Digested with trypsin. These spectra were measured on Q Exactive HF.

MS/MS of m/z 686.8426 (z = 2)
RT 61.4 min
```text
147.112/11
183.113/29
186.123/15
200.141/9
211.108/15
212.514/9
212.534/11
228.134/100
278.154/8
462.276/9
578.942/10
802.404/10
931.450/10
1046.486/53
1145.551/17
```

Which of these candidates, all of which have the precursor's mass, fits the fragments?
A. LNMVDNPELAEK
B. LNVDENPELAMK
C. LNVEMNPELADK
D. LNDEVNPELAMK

Best fit: B
The number of matched b and y ions is 3 for A, 8 for B, 4 for C and 6 for D.

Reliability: 99%
Peak annotations: 147.112 y1, 200.141 a2, 211.108 b2-NH3, 228.134 b2, 278.154 y2, 462.276 y4, 802.404 y7, 931.450 y8, 1046.486 y9, 1145.551 y10